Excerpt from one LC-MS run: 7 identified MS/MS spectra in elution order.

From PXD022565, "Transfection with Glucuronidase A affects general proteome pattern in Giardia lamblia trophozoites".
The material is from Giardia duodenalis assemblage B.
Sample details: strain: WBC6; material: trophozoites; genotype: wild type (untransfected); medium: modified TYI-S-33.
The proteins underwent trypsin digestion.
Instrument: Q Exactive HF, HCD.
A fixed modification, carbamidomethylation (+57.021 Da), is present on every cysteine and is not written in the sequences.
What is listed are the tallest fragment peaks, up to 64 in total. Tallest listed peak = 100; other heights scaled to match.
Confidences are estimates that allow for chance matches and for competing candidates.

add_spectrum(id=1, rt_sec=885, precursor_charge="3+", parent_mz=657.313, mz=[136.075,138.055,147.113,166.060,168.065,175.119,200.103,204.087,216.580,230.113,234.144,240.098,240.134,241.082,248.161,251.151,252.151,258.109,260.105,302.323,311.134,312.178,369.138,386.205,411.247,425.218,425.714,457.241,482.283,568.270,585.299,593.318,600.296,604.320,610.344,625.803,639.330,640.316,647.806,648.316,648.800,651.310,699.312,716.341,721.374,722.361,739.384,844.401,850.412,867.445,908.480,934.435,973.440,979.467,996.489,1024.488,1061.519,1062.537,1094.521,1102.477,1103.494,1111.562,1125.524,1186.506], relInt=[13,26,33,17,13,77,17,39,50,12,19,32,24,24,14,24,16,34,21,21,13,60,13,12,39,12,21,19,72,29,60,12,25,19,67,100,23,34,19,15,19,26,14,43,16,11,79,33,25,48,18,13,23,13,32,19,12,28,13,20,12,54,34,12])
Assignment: KEQAQMQEEQEQAVHR as its M+1 isotope [99%]
Share of listed intensity explained: 57%
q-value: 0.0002
Order taken from the database: K1-Q3
Assigned peaks: 175.12 (y1); 200.10 (int QA); 230.11 (int EQ-CO); 240.10 (int EQ-H2O); 240.13 (b2-H2O); 258.11 (int EQ); 260.11 (int QM); 312.18 (y2); 386.21 (b3); 411.25 (y3); 425.22 (y7-H2O^2+); 425.71 (y7-NH3^2+); 457.24 (b4); 482.28 (y4); 568.27 (b5-NH3); 585.30 (b5); 593.32 (y5-NH3); 610.34 (y5); 651.31 (precursor-NH3^3+); 699.31 (b6-NH3); 716.34 (b6); 721.37 (y6-H2O); 722.36 (y6-NH3); 739.38 (y6); 844.40 (b7); 850.41 (y7-NH3); 867.45 (y7); 973.44 (b8); 979.47 (y8-NH3); 996.49 (y8); 1102.48 (b9); 1125.52 (y9)

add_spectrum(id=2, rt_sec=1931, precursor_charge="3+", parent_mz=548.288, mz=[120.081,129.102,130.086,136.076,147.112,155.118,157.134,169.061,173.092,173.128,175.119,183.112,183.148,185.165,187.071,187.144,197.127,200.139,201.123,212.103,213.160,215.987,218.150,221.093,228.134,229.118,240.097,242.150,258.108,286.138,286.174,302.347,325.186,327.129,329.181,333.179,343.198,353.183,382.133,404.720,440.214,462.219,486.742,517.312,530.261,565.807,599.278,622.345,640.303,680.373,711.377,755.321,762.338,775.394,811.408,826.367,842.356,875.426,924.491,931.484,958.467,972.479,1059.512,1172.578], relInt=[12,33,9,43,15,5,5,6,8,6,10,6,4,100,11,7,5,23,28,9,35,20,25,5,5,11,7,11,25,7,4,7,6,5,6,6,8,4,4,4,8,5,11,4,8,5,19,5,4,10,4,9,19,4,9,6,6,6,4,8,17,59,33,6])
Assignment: IVEGALSPLYHEDAK as its M+1 isotope [99%]
Share of listed intensity explained: 69%
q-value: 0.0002
Order taken from the database: I1-V2, E3-L6
Assigned peaks: 129.10 (y1-H2O); 130.09 (y1-NH3); 136.08 (imm(Y)); 147.11 (y1); 169.06 (int EG-H2O); 185.17 (a2); 187.07 (int EG); 200.14 (y2-H2O); 201.12 (y2-NH3); 213.16 (b2); 218.15 (y2); 229.12 (int VE); 240.10 (int EGA-H2O); 242.15 (int GAL); 258.11 (int EGA); 286.14 (int VEG); 329.18 (int GALS); 333.18 (y3); 382.13 (int HED); 462.22 (y4); 486.74 (y8^2+); 530.26 (y9^2+); 599.28 (y5); 762.34 (y6); 875.43 (y7); 972.48 (y8); 1059.51 (y9)

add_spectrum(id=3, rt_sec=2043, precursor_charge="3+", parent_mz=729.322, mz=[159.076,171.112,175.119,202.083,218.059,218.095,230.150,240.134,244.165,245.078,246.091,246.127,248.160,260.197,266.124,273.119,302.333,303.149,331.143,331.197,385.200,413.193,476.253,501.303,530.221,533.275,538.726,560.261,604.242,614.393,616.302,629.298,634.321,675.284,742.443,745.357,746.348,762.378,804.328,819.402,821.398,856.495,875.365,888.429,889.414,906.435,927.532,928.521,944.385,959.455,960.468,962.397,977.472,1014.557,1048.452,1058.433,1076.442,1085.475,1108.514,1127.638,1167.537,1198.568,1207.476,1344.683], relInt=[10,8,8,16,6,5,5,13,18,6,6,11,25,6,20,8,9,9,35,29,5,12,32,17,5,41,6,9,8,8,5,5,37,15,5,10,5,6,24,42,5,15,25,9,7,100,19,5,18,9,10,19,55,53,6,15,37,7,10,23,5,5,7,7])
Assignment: AGHFFDEASNMASGQTGPMTK as its M+2 isotope [99%]
Share of listed intensity explained: 65%
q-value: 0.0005
Order taken from the database: A1-H3, P18-M19, T20-K21
Assigned peaks: 159.08 (int AS); 202.08 (int SN); 218.10 (int NM-CO); 230.15 (y2-H2O); 245.08 (int DE); 246.09 (int NM); 248.16 (y2); 266.12 (b3); 273.12 (int ASN); 385.20 (a4); 413.19 (b4); 476.25 (y4); 533.28 (y5); 538.73 (b10^2+); 560.26 (b5); 604.24 (b11^2+); 634.32 (y6); 675.28 (b6); 745.36 (y7-NH3); 762.38 (y7); 804.33 (b7); 819.40 (y8); 875.37 (b8); 888.43 (y9-H2O); 889.41 (y9-NH3); 906.44 (y9); 944.39 (b9-H2O); 959.46 (y10-H2O); 962.40 (b9); 977.47 (y10); 1048.45 (y20-NH3^2+); 1058.43 (b10-H2O); 1076.44 (b10); 1108.51 (y11); 1207.48 (b11)

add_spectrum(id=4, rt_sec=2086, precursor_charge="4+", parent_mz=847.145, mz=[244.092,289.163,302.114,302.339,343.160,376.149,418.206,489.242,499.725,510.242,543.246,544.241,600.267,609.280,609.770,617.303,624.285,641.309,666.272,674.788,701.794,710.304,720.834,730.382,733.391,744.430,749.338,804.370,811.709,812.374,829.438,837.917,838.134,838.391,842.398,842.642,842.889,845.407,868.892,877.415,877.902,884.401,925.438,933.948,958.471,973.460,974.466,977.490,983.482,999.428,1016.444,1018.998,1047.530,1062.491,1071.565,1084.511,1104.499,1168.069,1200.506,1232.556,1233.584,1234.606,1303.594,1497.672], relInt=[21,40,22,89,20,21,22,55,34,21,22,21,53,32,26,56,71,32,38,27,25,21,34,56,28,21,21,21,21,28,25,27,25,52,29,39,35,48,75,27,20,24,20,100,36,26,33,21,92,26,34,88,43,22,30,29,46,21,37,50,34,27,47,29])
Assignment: QAGNRNPYDSNMAVLQQGHAQMQDIQAENR as its M+1 isotope [99%]
Share of listed intensity explained: 75%
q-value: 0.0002
Order taken from the database: Q1-A2, G3-N6, P7-D9, S10-N11, N29-R30
Assigned peaks: 244.09 (int QD); 289.16 (y2); 376.15 (int PYD); 418.21 (y3); 489.24 (y4); 499.73 (b9-H2O^2+); 510.24 (b5-NH3); 543.25 (b10-H2O^2+); 544.24 (y9-NH3^2+); 600.27 (y5-NH3); 609.28 (b11^2+); 617.30 (y5); 624.29 (b6-NH3); 641.31 (b6); 666.27 (b12-NH3^2+); 674.79 (b12^2+); 701.79 (b13-NH3^2+); 710.30 (b13^2+); 720.83 (y12^2+); 730.38 (y6); 749.34 (y13^2+); 804.37 (y14-H2O^2+); 842.40 (precursor-H2O^4+); 842.64 (precursor-NH3^4+); 842.89 (precursor-NH3^4+ iso1); 845.41 (y7); 868.89 (y15-NH3^2+); 877.42 (y15^2+); 884.40 (b8-NH3); 925.44 (y16-NH3^2+); 933.95 (y16^2+); 973.46 (y8); 974.47 (y17-H2O^2+); 983.48 (y17^2+); 999.43 (b9-NH3); 1016.44 (b9); 1019.00 (y18^2+); 1062.49 (y28^3+); 1084.51 (y19^2+); 1104.50 (y9); 1200.51 (b11-NH3); 1232.56 (y10); 1233.58 (y22-H2O^2+); 1303.59 (y11); 1497.67 (y13)

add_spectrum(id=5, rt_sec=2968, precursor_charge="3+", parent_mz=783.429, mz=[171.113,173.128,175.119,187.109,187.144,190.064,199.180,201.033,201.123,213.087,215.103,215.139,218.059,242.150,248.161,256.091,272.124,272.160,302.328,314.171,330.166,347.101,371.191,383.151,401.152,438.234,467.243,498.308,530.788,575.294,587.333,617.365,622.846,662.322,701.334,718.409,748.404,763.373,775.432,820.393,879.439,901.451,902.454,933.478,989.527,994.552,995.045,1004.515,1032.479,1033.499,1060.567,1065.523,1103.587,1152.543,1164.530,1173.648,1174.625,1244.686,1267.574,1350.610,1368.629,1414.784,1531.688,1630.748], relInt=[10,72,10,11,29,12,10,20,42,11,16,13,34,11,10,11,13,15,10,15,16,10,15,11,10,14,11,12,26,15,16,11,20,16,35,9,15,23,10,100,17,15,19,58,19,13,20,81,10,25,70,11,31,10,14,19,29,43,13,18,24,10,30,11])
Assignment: KFVELTGVDALAVAIGTSHGAYK as its M+1 isotope [99%]
Share of listed intensity explained: 55%
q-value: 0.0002
Order taken from the database: K1-L5, V8-D9, G20-K23
Assigned peaks: 171.11 (int AV); 187.11 (int VD-CO); 187.14 (int LT-CO); 215.10 (int VD); 215.14 (int LT); 242.15 (int AVA); 272.12 (int GVD); 272.16 (int LTG); 371.19 (int DALA); 438.23 (y4); 467.24 (y9^2+); 530.79 (b10^2+); 575.29 (y5); 587.33 (b11^2+); 617.37 (b5); 622.85 (b12^2+); 662.32 (y6); 718.41 (b6); 763.37 (y7); 775.43 (b7); 820.39 (y8); 933.48 (y9); 989.53 (b9); 1004.52 (y10); 1060.57 (b10); 1103.59 (y11); 1173.65 (b11); 1174.63 (y12); 1244.69 (b12); 1414.78 (b14)

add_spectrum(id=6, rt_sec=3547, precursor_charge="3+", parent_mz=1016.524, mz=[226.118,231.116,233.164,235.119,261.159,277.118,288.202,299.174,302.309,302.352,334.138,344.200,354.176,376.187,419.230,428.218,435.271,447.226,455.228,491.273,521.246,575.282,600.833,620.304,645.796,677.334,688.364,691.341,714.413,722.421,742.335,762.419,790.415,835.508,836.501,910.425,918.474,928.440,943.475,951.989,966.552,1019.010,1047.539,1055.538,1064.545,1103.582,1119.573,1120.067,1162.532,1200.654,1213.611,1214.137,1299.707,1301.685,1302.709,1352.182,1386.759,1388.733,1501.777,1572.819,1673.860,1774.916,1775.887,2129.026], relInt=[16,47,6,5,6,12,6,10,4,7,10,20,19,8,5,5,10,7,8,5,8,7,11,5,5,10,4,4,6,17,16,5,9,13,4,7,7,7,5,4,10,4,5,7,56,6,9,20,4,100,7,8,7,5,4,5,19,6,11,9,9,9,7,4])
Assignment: VMIFEGLQPQQTTADSVPHMISTVFIR as its M+2 isotope [99%]
Share of listed intensity explained: 77%
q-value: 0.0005
Order taken from the database: V1-M2, P9-Q10, S22-V24, I26-R27
Assigned peaks: 226.12 (int QP); 231.12 (b2); 233.16 (int IF-CO); 235.12 (int PH); 261.16 (int IF); 277.12 (int FE); 288.20 (y2); 334.14 (int FEG); 344.20 (b3); 354.18 (int QPQ); 435.27 (y3); 447.23 (int IFEG); 491.27 (b4); 521.25 (int MIFE); 600.83 (y10^2+); 620.30 (b5); 677.33 (b6); 722.42 (y6); 762.42 (a7); 790.42 (b7); 835.51 (y7); 918.47 (b8); 943.48 (y17-NH3^2+); 951.99 (y17^2+); 966.55 (y8); 1055.54 (y19-H2O^2+); 1064.55 (y19^2+); 1103.58 (y9); 1119.57 (y20-H2O^2+); 1120.07 (y20-NH3^2+); 1200.65 (y10); 1213.61 (y22^2+); 1299.71 (y11); 1386.76 (y12); 1501.78 (y13); 1572.82 (y14); 1673.86 (y15); 1774.92 (y16)

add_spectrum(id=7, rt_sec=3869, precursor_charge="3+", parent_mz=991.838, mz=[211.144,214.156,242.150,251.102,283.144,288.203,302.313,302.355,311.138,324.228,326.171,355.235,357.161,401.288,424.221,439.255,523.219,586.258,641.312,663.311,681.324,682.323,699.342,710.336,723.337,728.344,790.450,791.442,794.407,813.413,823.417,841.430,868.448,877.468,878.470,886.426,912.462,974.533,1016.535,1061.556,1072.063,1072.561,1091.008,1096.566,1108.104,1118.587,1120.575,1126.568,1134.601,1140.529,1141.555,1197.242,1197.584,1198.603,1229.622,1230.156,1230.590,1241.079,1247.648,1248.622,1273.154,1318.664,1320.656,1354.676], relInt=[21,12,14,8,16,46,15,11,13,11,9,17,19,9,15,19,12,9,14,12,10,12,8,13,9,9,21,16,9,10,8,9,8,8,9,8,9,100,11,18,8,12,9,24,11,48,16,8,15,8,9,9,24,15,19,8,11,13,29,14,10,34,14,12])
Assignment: FYTSSILPLLDSDSIAEGSPSPYELLR as its M+3 isotope [90%]
Share of listed intensity explained: 50%
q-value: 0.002
Order taken from the database: F1-Y2, T3-S5, L7-I15, P22-E24, L26-R27
Assigned peaks: 211.14 (int LP); 283.14 (a2); 288.20 (y2); 311.14 (b2); 324.23 (int ILP); 401.29 (y3); 439.26 (int PLLD); 586.26 (b5); 641.31 (int PLLDSD); 681.32 (b6-H2O); 682.32 (b6-H2O iso1); 699.34 (b6); 790.45 (y6); 794.41 (b7-H2O); 877.47 (y7); 878.47 (y7 iso1); 974.53 (y8); 1061.56 (y9); 1118.59 (y10); 1229.62 (y11-H2O); 1230.59 (y11-NH3); 1247.65 (y11); 1318.66 (y12)